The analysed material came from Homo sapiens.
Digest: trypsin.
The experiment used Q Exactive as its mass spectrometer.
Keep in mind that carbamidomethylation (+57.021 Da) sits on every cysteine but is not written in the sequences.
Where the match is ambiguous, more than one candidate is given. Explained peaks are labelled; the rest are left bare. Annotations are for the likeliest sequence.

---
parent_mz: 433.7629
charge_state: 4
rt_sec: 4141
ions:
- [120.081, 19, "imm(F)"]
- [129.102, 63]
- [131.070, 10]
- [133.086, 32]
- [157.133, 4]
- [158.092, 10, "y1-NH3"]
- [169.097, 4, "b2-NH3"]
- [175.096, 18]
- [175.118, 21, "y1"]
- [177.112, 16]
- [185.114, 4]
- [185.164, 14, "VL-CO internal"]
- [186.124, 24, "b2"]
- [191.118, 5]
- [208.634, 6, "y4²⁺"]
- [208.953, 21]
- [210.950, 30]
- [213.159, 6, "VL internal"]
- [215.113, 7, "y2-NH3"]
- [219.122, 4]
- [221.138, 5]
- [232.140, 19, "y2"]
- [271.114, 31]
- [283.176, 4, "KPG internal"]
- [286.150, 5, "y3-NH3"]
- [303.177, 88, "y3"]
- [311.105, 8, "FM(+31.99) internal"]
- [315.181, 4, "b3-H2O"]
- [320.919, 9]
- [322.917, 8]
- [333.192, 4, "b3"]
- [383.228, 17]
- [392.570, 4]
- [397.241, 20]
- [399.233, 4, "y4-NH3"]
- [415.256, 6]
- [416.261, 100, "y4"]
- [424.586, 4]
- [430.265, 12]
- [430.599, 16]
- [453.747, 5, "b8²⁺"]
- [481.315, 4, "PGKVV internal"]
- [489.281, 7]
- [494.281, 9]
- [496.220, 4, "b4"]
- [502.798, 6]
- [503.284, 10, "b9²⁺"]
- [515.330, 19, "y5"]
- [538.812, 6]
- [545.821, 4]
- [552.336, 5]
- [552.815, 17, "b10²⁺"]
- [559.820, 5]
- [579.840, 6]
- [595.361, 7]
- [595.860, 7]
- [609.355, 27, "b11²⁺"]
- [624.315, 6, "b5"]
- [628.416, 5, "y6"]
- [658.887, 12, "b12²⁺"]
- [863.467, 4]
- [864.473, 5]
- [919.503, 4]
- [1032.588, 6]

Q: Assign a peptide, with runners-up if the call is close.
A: GKFM(+31.99)KPGKVVLVLAGR (confidence 0.90)

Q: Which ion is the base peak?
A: m/z 416.261 is assigned as y4, that is, the last 4 residues (LAGR), charge 1+.

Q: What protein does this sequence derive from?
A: Large ribosomal subunit protein eL27 (RPL27, P61353), residues 2 to 17.

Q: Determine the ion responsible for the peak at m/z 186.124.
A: That peak, m/z 186.124, is b2: the first 2 residues (GK), charge 1+.